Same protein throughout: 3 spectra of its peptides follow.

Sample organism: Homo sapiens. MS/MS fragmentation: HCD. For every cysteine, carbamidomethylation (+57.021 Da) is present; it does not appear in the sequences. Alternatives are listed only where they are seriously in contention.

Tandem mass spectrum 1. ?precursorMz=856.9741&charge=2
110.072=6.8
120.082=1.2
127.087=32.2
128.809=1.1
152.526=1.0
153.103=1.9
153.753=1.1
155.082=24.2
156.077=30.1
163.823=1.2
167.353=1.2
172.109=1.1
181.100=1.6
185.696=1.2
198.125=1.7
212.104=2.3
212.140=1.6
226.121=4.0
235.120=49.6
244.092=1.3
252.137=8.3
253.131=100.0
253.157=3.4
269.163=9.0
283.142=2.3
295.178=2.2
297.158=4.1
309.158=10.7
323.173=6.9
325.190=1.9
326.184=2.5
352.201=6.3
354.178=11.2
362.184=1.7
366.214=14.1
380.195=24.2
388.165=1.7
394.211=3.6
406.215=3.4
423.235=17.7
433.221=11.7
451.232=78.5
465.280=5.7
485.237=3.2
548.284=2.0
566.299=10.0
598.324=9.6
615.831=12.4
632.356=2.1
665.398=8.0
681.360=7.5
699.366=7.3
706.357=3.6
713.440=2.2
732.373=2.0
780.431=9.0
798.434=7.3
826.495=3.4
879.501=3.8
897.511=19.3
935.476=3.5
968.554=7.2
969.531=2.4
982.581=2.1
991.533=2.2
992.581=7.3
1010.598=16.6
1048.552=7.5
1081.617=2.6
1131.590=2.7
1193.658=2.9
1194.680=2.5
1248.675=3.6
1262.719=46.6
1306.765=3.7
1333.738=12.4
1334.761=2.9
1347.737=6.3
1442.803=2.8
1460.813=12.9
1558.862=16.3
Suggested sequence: GPPGAAPSATQITVVLPH
Assignment confidence: probable, 95%
Fragment assignments: 110.072 is imm H, 127.087 is a2, 155.082 is b2, 156.077 is y1, 226.121 is internal PGA, 235.120 is y2-H2O, 252.137 is b3, 253.131 is y2, 297.158 is internal PGAA, 309.158 is b4, 323.173 is internal PPGA, 352.201 is a5, 362.184 is b5-H2O, 366.214 is y3, 380.195 is b5, 394.211 is internal PPGAA, 423.235 is a6, 433.221 is b6-H2O, 451.232 is b6, 465.280 is y4, 485.237 is internal PSATQ, 548.284 is b7, 598.324 is internal PSATQI, 665.398 is y6, 706.357 is b9, 935.476 is b11, 1048.552 is b12, 1131.590 is b13-H2O, 1248.675 is b14, 1262.719 is y12, 1333.738 is y13, 1347.737 is b15, 1442.803 is b16-H2O, 1460.813 is b16, 1558.862 is y16

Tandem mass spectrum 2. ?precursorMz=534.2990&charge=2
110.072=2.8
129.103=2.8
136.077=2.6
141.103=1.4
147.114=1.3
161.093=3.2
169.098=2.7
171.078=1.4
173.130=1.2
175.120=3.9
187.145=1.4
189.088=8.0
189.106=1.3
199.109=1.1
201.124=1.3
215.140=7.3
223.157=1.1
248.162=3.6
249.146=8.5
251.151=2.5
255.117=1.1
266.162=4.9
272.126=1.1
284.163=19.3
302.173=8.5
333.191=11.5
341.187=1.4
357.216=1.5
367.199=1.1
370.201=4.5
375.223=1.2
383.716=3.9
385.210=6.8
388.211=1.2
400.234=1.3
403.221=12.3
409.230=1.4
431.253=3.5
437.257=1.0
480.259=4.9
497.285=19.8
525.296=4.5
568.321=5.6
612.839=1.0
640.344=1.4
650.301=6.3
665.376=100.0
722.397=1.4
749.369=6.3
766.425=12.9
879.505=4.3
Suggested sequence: TSLTPAPPQR
Assignment confidence: secure, 99%
Fragment assignments: 141.103 is internal PA-CO, 161.093 is a2, 169.098 is internal PA, 171.078 is b2-H2O, 173.130 is internal SL-CO, 175.120 is y1, 187.145 is internal LT-CO, 189.088 is b2, 199.109 is internal TP, 201.124 is internal SL, 215.140 is internal LT, 284.163 is b3-H2O, 302.173 is b3, 333.191 is y6++, 367.199 is internal TPAP, 375.223 is a4, 383.716 is y7++, 385.210 is b4-H2O, 400.234 is y3, 403.221 is b4, 431.253 is y8-H2O++, 480.259 is y4-NH3, 497.285 is y4, 525.296 is parent-H2O++, 568.321 is y5, 665.376 is y6, 766.425 is y7, 879.505 is y8

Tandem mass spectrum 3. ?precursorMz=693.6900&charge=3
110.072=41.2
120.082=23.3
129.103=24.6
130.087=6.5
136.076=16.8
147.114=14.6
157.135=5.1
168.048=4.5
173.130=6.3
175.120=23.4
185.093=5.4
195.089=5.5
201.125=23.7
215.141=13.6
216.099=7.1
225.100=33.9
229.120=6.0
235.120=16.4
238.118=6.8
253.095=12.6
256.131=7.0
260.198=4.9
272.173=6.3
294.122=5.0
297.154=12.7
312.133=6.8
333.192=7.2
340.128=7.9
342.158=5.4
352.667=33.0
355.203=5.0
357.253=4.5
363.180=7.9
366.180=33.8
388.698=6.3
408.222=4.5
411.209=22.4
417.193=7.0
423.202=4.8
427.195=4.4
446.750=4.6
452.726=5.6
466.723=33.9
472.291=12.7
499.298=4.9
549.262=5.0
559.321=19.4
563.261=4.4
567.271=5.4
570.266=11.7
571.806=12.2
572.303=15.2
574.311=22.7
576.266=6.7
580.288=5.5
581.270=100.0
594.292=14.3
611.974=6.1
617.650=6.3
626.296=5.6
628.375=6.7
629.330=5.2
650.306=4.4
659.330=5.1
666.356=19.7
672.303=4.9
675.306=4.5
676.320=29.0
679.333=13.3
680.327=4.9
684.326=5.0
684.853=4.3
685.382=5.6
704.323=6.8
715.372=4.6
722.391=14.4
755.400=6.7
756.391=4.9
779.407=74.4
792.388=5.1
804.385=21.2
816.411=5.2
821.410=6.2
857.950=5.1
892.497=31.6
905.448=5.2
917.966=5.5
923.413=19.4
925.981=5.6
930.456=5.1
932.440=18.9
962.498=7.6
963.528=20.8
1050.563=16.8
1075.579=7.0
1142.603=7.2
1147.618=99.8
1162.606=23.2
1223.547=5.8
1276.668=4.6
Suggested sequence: VEHGFPHQPSALGYSPSLR
Assignment confidence: secure, 99%
Fragment assignments: 110.072 is imm H, 120.082 is imm F, 136.076 is imm Y, 175.120 is y1, 185.093 is internal PS, 195.089 is internal HG, 201.125 is a2, 229.120 is b2, 235.120 is internal PH, 238.118 is internal PSA-H2O, 256.131 is internal PSA, 342.158 is internal HGF, 363.180 is internal PHQ, 366.180 is b3, 423.202 is b4, 446.750 is y8++, 466.723 is b8++, 472.291 is y4, 559.321 is y5, 570.266 is b5, 574.311 is y11++, 594.292 is b11++, 617.650 is y17+++, 629.330 is y12-H2O++, 679.333 is b13++, 722.391 is y6, 755.400 is y14++, 779.407 is y7, 804.385 is b7, 892.497 is y8, 925.981 is y17++, 932.440 is b8, 963.528 is y9, 1050.563 is y10, 1147.618 is y11

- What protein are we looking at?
  LLGL scribble cell polarity complex component 2 (LLGL2, Q6P1M3).

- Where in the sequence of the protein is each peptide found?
  VEHGFPHQPSALGYSPSLR (27-45), GPPGAAPSATQITVVLPH (121-138), TSLTPAPPQR (426-435).

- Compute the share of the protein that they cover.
  Of the 1020 residues in the protein, the peptides cover 47, or 5%.